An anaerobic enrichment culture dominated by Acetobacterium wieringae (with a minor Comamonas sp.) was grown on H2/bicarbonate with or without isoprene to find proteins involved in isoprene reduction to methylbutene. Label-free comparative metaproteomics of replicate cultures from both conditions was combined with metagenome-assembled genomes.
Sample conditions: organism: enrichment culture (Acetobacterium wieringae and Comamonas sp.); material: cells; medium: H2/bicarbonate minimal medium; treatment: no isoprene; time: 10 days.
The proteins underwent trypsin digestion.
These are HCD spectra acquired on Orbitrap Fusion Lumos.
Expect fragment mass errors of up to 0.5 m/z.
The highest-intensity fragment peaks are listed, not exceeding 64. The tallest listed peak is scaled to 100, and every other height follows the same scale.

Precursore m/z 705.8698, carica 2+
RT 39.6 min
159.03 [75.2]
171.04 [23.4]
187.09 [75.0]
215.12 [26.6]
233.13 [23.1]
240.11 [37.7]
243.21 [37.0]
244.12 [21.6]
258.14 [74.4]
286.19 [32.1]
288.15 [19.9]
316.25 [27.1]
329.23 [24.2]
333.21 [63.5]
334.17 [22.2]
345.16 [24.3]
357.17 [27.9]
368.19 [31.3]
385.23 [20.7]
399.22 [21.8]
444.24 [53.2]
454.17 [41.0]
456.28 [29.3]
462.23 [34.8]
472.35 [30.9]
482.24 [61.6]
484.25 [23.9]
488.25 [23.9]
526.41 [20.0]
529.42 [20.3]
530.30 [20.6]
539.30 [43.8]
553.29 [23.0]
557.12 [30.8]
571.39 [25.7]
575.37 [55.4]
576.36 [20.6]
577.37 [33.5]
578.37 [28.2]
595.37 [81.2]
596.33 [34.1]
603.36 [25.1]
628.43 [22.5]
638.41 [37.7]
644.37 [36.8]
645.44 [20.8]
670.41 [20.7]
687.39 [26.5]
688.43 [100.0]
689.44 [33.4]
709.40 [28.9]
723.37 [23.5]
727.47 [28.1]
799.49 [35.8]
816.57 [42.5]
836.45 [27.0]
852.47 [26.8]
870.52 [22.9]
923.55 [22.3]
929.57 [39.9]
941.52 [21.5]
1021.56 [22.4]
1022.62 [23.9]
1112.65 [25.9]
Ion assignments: 159.03 is imm. W, 240.11 is b2, 316.25 is y2-NH3, 333.21 is y2, 368.19 is b3, 462.23 is y3, 482.24 is b4, 575.37 is y4, 576.36 is y4 M+1, 595.37 is b5, 596.33 is b5 M+1, 670.41 is y5-H2O, 688.43 is y5, 689.44 is y5 M+1, 723.37 is b6, 816.57 is y6, 836.45 is b7, 929.57 is y7
ID: [-17.0265]-QQQNLQLLEWK, secure, 99%
Modified residues: cyclisation to pyroglutamate on the N-terminus; Cleavages seen: 8 of 10; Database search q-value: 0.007; Observed mass: 1409.725 Da